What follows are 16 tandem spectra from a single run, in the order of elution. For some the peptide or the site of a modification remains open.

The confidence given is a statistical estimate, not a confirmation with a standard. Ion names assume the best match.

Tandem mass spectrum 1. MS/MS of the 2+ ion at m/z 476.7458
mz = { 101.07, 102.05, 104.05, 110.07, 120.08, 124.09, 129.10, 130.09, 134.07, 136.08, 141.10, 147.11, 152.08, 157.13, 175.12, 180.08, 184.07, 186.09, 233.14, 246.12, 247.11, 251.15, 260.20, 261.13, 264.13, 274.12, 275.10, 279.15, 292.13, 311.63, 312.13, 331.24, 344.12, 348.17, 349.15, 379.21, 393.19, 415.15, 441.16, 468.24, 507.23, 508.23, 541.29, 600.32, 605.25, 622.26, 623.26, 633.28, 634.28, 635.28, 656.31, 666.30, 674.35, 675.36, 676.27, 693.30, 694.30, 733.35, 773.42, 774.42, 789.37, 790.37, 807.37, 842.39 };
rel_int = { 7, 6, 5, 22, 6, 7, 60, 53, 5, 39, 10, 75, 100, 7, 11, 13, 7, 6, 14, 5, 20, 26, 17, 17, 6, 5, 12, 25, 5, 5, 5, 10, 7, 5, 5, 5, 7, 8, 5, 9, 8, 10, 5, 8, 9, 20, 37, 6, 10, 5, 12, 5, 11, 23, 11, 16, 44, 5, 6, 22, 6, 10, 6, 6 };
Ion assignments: y1 = 147.11; y2 = 260.20; y3 = 331.24; y6 = 674.35; y7 = 773.42; b1 = 180.08; b2 = 279.15; b3 = 393.19; b4 = 507.23; b5 = 622.26; b5 2+ = 311.63; b6 = 693.30; y1-H2O = 129.10; y1-NH3 = 130.09; b2-H2O = 261.13; b6-NH3 = 676.27; a1 = 152.08; a2 = 251.15; int NND = 344.12; imm H = 110.07
First choice: [Acetyl]-HVNNDALK (prob. 0.90)
Elemental formula: C40H65N13O14 | Monoisotopic mass: 951.4774 Da | Intensity explained: 53%

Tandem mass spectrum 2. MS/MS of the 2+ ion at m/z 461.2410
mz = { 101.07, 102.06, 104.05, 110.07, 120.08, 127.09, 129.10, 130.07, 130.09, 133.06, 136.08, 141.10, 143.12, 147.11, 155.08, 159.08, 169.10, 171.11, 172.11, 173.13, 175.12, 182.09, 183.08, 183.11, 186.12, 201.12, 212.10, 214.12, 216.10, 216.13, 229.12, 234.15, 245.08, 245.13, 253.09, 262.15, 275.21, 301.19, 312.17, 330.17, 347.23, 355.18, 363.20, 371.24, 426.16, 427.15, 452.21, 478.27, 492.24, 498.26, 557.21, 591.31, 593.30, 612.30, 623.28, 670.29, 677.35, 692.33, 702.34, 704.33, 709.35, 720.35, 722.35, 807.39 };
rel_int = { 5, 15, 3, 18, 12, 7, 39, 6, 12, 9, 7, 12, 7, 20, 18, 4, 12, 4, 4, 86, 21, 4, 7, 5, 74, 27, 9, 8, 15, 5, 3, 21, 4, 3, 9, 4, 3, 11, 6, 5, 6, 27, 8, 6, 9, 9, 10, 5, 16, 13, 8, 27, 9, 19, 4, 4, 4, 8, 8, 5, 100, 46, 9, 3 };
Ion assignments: y1 = 175.12; y2 = 262.15; y3 = 363.20; y4 = 492.24; y5 = 591.31; y6 = 720.35; b2 = 201.12; b3 = 330.17; y2-NH3 = 245.13; y6-H2O = 702.34; b2-H2O = 183.11; a2 = 173.13; imm E = 102.06
First choice: SLEVETSR picked at isotope +1 (prob. 0.99)
Elemental formula: C37H65N11O16 | Monoisotopic mass: 919.4611 Da | Intensity explained: 30%

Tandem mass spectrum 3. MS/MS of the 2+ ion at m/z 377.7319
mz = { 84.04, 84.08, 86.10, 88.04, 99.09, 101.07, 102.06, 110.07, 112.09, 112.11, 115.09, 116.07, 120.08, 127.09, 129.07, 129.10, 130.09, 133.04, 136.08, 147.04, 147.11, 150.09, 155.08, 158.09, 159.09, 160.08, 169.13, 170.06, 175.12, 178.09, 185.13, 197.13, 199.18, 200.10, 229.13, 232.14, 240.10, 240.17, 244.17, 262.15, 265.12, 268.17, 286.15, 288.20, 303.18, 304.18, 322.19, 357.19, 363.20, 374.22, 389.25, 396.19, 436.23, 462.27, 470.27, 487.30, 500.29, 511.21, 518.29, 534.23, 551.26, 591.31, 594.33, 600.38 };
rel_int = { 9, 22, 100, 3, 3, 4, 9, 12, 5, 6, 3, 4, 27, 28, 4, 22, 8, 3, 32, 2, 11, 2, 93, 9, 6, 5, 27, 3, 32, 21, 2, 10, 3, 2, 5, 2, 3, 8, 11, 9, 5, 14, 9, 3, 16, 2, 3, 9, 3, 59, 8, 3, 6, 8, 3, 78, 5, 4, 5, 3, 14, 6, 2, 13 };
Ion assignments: y1 = 175.12; y3 = 303.18; y4 = 374.22; y5 = 487.30; y6 = 600.38; b2 = 155.08; b3 = 268.17; y1-NH3 = 158.09; y2-NH3 = 229.13; y3-NH3 = 286.15; y4-NH3 = 357.19; y5-NH3 = 470.27; a2 = 127.09; a3 = 240.17; int AG-CO = 101.07; int AG = 129.07; int IA = 185.13; int AGA = 200.10; imm L/I = 86.10; imm R-NH3 = 112.09
First choice: [Delta:H(2)C(2)]-AGIIAGAR (prob. 0.90)
Monoisotopic mass: 753.4497 Da | Intensity explained: 58%

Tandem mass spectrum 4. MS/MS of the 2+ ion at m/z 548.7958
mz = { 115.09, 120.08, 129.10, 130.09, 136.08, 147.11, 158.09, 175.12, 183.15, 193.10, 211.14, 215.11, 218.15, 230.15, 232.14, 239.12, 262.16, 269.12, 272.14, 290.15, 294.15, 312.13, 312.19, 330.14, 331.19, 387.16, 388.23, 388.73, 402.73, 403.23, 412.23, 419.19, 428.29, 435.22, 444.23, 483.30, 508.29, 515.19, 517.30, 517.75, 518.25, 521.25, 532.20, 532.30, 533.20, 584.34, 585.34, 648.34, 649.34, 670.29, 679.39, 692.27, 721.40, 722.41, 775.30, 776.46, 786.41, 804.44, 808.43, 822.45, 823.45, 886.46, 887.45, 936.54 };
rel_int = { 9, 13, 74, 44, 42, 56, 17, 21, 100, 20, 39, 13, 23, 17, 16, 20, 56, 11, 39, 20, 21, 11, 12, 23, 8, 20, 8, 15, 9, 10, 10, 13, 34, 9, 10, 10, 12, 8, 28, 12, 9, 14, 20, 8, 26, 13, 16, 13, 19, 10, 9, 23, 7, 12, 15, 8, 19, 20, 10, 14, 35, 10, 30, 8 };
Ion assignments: y1 = 147.11; y2 = 294.15; y6 = 648.34; b2 = 211.14; b3 = 312.19; y1-H2O = 129.10; y1-NH3 = 130.09; y2-CH4SO = 230.15; y5-CH4SO = 483.30; y6-CH4SO = 584.34; y7-CH4SO = 721.40; y8-CH4SO = 822.45; a2 = 183.15
First choice: PITHTGPVM[Oxidation]K (prob. 0.99)
Elemental formula: C48H81N13O14S | Monoisotopic mass: 1095.5747 Da | Intensity explained: 32%

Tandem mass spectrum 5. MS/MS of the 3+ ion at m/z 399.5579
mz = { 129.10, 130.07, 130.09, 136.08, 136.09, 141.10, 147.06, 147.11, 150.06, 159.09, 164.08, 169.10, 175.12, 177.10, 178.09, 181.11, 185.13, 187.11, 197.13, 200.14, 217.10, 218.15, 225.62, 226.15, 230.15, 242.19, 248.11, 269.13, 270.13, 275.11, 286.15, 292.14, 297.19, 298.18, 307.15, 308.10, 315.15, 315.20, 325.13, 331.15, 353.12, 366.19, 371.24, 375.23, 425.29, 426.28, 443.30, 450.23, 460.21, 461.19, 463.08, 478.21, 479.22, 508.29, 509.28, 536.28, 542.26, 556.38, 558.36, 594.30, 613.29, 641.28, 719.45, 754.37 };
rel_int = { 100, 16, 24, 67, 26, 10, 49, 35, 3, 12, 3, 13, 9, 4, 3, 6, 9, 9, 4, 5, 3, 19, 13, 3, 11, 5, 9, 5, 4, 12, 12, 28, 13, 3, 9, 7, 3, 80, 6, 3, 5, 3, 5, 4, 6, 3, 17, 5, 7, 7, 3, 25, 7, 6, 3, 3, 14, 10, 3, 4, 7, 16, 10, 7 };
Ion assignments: y1 = 147.11; y2 = 218.15; y3 = 315.20; y4 = 443.30; y5 = 556.38; y6 = 719.45; b1 = 164.08; b2 = 292.14; b4 = 641.28; b5 = 754.37; y1-H2O = 129.10; y1-NH3 = 130.09; y2-H2O = 200.14; y3-H2O = 297.19; y3-NH3 = 298.18; y4-H2O = 425.29; b2-NH3 = 275.11; b3-H2O = 460.21; b3-NH3 = 461.19; a1 = 136.09; a3 = 450.23; a4 = 613.29; int PA-CO = 141.10; int PA = 169.10; int KP = 226.15; int LK = 242.19; int QWY = 478.21; imm Y = 136.08; imm W = 159.09
First choice: [Delta:H(2)C(2)]-HQWYLKPAK (prob. 0.90)
Monoisotopic mass: 1195.6502 Da | Intensity explained: 69%

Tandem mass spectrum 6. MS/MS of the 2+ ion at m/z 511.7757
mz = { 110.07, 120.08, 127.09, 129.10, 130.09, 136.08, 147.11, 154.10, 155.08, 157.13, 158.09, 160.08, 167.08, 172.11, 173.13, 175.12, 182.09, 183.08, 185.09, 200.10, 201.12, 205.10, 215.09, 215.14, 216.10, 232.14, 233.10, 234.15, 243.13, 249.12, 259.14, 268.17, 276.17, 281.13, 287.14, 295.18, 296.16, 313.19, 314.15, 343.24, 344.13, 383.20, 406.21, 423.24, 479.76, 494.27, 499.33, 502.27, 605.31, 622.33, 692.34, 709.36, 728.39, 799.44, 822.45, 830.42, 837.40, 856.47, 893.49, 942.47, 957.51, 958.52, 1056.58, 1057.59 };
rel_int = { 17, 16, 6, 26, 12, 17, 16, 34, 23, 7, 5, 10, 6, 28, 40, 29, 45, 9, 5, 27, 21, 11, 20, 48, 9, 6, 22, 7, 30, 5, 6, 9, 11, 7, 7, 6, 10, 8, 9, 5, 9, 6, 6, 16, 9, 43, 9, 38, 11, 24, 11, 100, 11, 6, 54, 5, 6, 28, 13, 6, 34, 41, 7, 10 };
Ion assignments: y1 = 175.12; y2 = 276.17; y3 = 423.24; y4 = 494.27; y5 = 622.33; y6 = 709.36; y7 = 822.45; y8 = 893.49; b2 = 200.10; b3 = 313.19; y1-NH3 = 158.09; y2-NH3 = 259.14; y3-NH3 = 406.21; y5-NH3 = 605.31; y6-NH3 = 692.34; b2-H2O = 182.09; b2-NH3 = 183.08; b3-H2O = 295.18; b3-NH3 = 296.16; b4-NH3 = 383.20; a2 = 172.11; parent-H2O 2+ = 502.27; int IS-CO = 173.13; int IS = 201.12; int SQ = 216.10; int FT = 249.12; int SQA = 287.14; imm F = 120.08
First choice: QAISQAFTR picked at isotope +1 (prob. 0.99)
Elemental formula: C44H72N14O14 | Monoisotopic mass: 1020.5352 Da | Intensity explained: 53%

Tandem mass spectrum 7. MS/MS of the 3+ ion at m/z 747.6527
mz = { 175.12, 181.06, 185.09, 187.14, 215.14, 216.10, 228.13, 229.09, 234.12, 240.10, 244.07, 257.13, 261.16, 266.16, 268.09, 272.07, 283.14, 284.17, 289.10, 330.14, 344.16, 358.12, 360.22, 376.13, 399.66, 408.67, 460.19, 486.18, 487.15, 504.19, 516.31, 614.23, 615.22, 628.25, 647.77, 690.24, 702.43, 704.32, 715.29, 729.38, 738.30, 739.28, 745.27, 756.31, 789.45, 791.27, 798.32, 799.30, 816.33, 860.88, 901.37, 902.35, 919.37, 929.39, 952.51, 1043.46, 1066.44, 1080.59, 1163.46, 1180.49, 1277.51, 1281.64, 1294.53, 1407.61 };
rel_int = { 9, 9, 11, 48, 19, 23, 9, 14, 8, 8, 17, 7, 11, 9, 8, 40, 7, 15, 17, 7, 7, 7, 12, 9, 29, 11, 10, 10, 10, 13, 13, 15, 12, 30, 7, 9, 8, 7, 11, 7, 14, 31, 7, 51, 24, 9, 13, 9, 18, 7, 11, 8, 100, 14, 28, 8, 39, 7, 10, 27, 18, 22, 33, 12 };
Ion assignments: y2 = 284.17; y5 = 628.25; y6 = 756.31; y7 = 919.37; y7 2+ = 460.19; y8 = 1066.44; y9 = 1180.49; y10 = 1294.53; y10 2+ = 647.77; y11 = 1407.61; y11 2+ = 704.32; b2 = 289.10; b3 = 376.13; b4 = 504.19; y2-H2O = 266.16; y6-H2O = 738.30; y6-NH3 = 739.28; y7-H2O = 901.37; y7-NH3 = 902.35; y9-NH3 = 1163.46; y10-NH3 = 1277.51; y14-NH3 2+ = 860.88; b2-NH3 = 272.07; b3-H2O = 358.12; b4-H2O = 486.18; b5-H2O = 614.23; b5-NH3 = 615.22; b6-H2O = 715.29; b7-H2O = 816.33; b9-H2O = 1043.46; int TL-CO = 187.14; int TL = 215.14; int SQ = 216.10; int LN = 228.13; int NN = 229.09; int QQ = 257.13; int SQQ = 344.16
First choice: QC[Carbamidomethyl]SQQTTLNNFYQD[Dehydrated]SC[Carbamidomethyl]HK (prob. 0.55); or QC[Carbamidomethyl]SQQTTLNNFYQDS[Dehydrated]C[Carbamidomethyl]HK (prob. 0.35)
These differ only in where the modification sits.

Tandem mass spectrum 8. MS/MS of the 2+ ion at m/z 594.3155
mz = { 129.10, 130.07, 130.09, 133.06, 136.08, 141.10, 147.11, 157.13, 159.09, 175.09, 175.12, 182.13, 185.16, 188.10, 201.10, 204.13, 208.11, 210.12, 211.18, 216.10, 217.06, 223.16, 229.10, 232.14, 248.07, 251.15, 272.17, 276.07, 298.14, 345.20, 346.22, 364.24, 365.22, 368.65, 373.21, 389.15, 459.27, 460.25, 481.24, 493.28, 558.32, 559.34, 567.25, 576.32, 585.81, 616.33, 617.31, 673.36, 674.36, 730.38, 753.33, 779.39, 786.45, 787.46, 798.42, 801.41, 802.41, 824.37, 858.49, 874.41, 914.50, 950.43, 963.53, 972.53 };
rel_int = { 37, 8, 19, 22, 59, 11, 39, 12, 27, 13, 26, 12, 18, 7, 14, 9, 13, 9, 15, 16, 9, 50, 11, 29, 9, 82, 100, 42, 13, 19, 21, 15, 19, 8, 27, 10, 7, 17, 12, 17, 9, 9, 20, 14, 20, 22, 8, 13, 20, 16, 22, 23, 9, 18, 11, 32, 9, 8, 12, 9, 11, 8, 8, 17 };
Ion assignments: y1 = 175.12; y5 = 459.27; y6 = 558.32; y7 = 673.36; y8 = 786.45; b2 = 216.10; a2 = 188.10; y7 isotope = 674.36; y8 isotope = 787.46
First choice: NTNALDVAAAAR picked at isotope +1 (prob. 0.70)

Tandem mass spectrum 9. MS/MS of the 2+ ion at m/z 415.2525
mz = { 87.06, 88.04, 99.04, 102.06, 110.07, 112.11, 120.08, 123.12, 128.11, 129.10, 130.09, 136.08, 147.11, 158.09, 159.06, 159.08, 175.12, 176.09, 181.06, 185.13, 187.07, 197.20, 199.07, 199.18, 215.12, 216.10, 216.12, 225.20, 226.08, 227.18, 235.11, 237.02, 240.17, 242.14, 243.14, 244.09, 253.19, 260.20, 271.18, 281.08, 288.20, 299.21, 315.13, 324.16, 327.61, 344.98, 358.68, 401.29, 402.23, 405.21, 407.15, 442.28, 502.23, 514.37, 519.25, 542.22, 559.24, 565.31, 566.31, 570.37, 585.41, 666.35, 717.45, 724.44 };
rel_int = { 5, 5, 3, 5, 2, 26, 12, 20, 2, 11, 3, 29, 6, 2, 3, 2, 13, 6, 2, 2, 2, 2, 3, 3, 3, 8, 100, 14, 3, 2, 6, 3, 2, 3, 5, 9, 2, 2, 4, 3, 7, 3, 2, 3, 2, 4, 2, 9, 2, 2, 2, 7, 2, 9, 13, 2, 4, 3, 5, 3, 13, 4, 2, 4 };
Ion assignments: y1 = 175.12; y2 = 288.20; y3 = 401.29; y4 = 514.37; y5 = 585.41; b2 = 244.09; b3 = 315.13; y1-NH3 = 158.09; y2-NH3 = 271.18; b2-H2O = 226.08; a1 = 87.06; a2 = 216.10; imm E = 102.06
First choice: NEALLLR picked at isotope +1 (prob. 0.98)
Elemental formula: C36H65N11O11 | Monoisotopic mass: 827.4865 Da | Intensity explained: 20%

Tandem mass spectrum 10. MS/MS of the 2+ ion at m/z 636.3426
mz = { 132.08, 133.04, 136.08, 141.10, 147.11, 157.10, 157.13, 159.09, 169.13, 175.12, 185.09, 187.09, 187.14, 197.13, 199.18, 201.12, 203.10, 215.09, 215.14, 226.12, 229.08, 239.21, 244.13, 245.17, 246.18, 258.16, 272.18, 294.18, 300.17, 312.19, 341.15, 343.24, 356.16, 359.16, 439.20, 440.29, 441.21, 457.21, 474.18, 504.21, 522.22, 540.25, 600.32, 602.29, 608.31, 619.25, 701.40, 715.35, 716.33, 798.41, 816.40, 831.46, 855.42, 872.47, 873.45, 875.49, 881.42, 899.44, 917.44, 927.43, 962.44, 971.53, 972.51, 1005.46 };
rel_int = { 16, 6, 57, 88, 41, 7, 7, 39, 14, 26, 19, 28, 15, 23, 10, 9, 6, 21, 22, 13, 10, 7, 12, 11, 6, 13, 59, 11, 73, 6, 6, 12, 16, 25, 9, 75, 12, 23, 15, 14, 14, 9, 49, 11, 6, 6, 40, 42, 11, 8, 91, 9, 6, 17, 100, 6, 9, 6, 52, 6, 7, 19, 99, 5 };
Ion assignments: y1 = 175.12; y6 = 701.40; y8 = 873.45; y9 = 972.51; b2 = 300.17; y7-H2O = 798.41; a2 = 272.18; imm W = 159.09
First choice: LWVGN[Deamidated]GQEIVR (prob. 0.60)

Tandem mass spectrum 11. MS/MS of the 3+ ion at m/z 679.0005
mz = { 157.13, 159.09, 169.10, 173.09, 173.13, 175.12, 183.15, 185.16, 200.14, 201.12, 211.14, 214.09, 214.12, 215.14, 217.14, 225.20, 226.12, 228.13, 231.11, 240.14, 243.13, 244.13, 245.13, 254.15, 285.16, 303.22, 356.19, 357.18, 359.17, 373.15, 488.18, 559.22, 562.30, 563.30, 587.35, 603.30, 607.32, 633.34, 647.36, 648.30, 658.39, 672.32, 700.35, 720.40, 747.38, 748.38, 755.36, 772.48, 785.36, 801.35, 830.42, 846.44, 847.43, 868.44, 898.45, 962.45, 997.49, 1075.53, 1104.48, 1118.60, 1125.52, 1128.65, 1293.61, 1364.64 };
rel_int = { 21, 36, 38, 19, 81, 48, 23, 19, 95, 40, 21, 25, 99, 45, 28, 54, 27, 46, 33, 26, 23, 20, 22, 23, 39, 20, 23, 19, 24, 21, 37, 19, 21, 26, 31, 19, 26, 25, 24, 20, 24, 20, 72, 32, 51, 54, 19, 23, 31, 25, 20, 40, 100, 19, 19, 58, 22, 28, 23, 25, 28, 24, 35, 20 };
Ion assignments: y1 = 175.12; y5 = 603.30; y6 = 700.35; y8 = 962.45; y9 = 1075.53; y11 = 1293.61; y12 = 1364.64; b3 = 214.12; b4 = 285.16; b5 = 356.19; int PGA = 226.12; int AAT = 244.13
First choice: AAAAAATAAASMIDFPGAHYR picked at isotope +1 (prob. 0.99)
Elemental formula: C89H136N26O27S | Monoisotopic mass: 2032.9789 Da | Intensity explained: 23%

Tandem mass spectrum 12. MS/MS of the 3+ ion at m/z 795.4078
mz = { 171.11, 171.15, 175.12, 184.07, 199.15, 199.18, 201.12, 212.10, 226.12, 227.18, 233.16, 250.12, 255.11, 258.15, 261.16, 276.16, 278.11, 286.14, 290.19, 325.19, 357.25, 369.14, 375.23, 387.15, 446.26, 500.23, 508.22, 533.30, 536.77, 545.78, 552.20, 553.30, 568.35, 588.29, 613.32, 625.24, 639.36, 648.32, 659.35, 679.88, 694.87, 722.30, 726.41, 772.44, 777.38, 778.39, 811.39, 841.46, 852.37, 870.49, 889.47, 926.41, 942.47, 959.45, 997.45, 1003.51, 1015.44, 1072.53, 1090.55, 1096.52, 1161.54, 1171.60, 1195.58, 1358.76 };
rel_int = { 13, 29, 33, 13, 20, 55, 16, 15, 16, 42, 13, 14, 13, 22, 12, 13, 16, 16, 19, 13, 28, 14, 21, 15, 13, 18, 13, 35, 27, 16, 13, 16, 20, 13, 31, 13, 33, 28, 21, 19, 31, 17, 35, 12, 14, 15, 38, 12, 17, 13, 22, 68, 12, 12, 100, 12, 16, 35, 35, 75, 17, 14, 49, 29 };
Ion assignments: y2 = 276.16; y3 = 375.23; y4 = 446.26; y5 = 533.30; y6 = 648.32; y7 = 811.39; y8 = 926.41; y9 = 997.45; y10 = 1096.52; y11 = 1195.58; b2 = 227.18; b5 = 613.32; b6 = 726.41; b7 = 889.47; b8 = 1003.51; b9 = 1090.55; y2-H2O = 258.15; b9-H2O = 1072.53; b10-H2O = 1171.60; a2 = 199.18; int VA = 171.11; int VV-CO = 171.15; int VV = 199.15; int YN-CO = 250.12; int YN = 278.11; int VAD = 286.14; int LEEQ = 500.23
First choice: ILEEQLYNSVVVADYDSAVEK (prob. 0.90)
Elemental formula: C106H166N24O38 | Monoisotopic mass: 2383.1795 Da | Intensity explained: 58%

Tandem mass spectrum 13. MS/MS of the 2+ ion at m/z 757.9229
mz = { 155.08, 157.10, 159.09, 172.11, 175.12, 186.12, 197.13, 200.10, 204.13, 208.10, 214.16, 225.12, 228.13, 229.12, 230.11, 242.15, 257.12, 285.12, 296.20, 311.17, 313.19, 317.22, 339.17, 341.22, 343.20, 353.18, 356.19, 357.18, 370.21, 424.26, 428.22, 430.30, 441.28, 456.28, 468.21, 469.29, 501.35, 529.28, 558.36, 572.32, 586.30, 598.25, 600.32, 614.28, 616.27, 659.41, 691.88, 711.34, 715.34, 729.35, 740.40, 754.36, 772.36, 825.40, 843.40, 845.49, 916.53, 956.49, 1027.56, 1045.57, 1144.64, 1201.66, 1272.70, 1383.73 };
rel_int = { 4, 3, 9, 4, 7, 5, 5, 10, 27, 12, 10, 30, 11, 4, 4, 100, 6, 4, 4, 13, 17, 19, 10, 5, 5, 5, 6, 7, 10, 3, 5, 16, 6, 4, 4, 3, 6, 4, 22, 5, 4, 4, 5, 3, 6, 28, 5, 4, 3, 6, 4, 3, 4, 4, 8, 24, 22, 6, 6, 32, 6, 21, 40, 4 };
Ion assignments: y2 = 204.13; y3 = 317.22; y4 = 430.30; y6 = 558.36; y7 = 659.41; y8 = 845.49; y9 = 916.53; y10 = 1045.57; y11 = 1144.64; y12 = 1201.66; y13 = 1272.70; b2 = 242.15; b3 = 313.19; b4 = 370.21; b9 = 956.49; y2-H2O = 186.12; y10-H2O = 1027.56; y14-NH3 = 1383.73; y14-H2O 2+ = 691.88; b2-NH3 = 225.12; b4-NH3 = 353.18; a2 = 214.16; int GV = 157.10; int QA-CO = 172.11; int QA = 200.10; int AGV = 228.13; int VE = 229.12; int TGA = 230.11; int QAG = 257.12; int TGAL = 343.20; int QAGV = 356.19; int AGVE = 357.18; imm W = 159.09
First choice: LQAGVEAWTGALLGK picked at isotope +1 (prob. 0.99)
Elemental formula: C69H112N18O20 | Monoisotopic mass: 1512.8300 Da | Intensity explained: 76%

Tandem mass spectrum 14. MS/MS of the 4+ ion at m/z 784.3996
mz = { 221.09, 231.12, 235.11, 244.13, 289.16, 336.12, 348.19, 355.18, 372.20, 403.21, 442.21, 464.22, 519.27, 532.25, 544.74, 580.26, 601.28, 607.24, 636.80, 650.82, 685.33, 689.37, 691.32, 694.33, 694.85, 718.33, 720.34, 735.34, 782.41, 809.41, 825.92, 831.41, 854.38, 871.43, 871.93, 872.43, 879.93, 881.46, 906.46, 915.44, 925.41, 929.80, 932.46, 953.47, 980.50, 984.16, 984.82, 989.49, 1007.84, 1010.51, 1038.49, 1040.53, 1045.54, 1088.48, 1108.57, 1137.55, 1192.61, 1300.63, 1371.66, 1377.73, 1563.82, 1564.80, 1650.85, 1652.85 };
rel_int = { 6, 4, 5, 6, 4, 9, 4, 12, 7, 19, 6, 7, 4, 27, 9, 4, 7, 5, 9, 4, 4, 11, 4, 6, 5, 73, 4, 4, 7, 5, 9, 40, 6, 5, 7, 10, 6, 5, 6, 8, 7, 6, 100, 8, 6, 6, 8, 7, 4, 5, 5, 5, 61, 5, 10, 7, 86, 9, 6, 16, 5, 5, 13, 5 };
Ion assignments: y2 = 289.16; y3 = 403.21; y4 = 532.25; y5 = 718.33; y6 = 831.41; y7 = 932.46; y8 = 1045.54; y9 = 1192.61; y10 = 1377.73; y10 2+ = 689.37; y11 = 1563.82; y11 2+ = 782.41; y12 = 1650.85; y12 2+ = 825.92; y17 2+ = 1108.57; y23 3+ = 929.80; y24 3+ = 984.16; y25 3+ = 1007.84; b3 = 348.19; b12 2+ = 636.80; y7-NH3 = 915.44; int YG = 221.09; int AY = 235.11; int DK = 244.13; int YGD = 336.12; int WK[Carbamidomethyl] = 372.20
First choice: IAYGDGVDKHTDLVSWK[Carbamidomethyl]FITLWENNR (prob. 0.90)
Elemental formula: C143H212N38O42 | Monoisotopic mass: 3133.5621 Da | Intensity explained: 71%

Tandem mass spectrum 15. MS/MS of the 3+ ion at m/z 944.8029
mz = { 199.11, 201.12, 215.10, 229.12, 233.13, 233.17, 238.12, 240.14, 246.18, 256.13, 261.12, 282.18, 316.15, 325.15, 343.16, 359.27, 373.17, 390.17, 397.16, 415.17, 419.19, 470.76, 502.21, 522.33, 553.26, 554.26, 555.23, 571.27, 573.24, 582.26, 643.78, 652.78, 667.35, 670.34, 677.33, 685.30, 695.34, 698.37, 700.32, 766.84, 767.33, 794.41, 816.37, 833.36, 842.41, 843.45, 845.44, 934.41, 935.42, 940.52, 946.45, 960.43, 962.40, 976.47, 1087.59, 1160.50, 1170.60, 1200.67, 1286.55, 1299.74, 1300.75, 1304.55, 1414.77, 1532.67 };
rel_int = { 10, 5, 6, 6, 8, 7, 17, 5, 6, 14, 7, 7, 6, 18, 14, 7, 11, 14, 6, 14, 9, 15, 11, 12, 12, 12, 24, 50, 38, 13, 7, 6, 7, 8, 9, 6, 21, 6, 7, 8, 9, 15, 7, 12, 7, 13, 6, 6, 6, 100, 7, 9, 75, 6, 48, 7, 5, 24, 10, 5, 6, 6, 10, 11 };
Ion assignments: y2 = 246.18; y3 = 359.27; y4 = 522.33; y7 = 843.45; y8 = 940.52; y8 2+ = 470.76; y9 = 1087.59; y10 = 1200.67; y11 = 1299.74; y12 = 1414.77; b3 = 415.17; b4 = 502.21; b5 = 573.24; b7 = 833.36; b8 = 962.40; b10 = 1160.50; b12 = 1304.55; b12 2+ = 652.78; b14 = 1532.67; b14 2+ = 766.84; b15 2+ = 816.37; b17 2+ = 946.45; b3-H2O = 397.16; b5-H2O = 555.23; b12-H2O = 1286.55; b12-H2O 2+ = 643.78; b13-H2O 2+ = 700.32; a8 = 934.41; int PT = 199.11; int SL = 201.12; int DV = 215.10; int LD = 229.12; int PY-CO = 233.13; int SAP-H2O = 238.12; int SAP = 256.13; int PY = 261.12; int SLD = 316.15; int PTGS = 343.16; int GSLD = 373.17; int PYE = 390.17; int SAPY = 419.19; int PTGSLD = 571.27; int PGTYY = 582.26; int PGTYYL = 695.34; b14 2+ isotope = 767.33; a8 isotope = 935.42; y11 isotope = 1300.75
First choice: NYHSAPYEPTGSLDVLFPGTYYLVK picked at isotope +1 (prob. 0.99)
Elemental formula: C134H191N29O39 | Monoisotopic mass: 2830.3854 Da | Intensity explained: 83%

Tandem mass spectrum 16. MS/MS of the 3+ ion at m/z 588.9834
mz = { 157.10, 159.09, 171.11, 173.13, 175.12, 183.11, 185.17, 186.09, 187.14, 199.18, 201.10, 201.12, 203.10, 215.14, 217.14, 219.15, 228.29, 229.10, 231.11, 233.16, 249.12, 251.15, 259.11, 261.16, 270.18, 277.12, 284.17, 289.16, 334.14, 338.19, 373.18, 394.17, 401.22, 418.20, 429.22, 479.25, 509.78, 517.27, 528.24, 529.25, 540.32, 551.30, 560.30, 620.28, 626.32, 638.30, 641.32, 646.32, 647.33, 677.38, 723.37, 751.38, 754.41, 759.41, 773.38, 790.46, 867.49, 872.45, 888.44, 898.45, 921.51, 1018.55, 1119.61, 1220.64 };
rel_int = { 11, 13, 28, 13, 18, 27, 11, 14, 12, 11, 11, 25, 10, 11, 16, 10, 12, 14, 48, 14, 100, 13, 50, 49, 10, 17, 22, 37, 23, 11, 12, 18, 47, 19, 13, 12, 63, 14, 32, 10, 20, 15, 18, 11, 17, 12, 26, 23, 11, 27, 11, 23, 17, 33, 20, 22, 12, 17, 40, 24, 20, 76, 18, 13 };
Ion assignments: y4 = 528.24; y5 = 641.32; y6 = 754.41; y7 = 867.49; b3 = 394.17; b5 = 638.30; b6 = 751.38; b7 = 898.45; y3-H2O = 373.18; y11-H2O 2+ = 677.38; b5-H2O = 620.28
First choice: [Acetyl]-VDHPFLFLILHEDK (prob. 0.35)

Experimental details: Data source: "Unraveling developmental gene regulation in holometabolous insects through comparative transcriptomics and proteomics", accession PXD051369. The sample was taken from Bombyx mori. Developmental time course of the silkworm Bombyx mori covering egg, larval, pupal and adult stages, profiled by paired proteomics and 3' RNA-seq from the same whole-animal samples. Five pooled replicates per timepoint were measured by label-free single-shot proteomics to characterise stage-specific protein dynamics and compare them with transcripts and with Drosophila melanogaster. Cryo-milled whole animals lysed in LDS/DTT, short NuPAGE gel run, in-gel trypsin digestion, C18 StageTips; 50 cm C18 nanoLC, Orbitrap Exploris 480, positive mode, top-20 DDA; MaxQuant LFQ. Sample details: material: whole animal; time: egg, freshly laid (white); stage: egg. Proteins were proteolysed with trypsin. MS2 spectra: HCD, acquired on Orbitrap Exploris 480.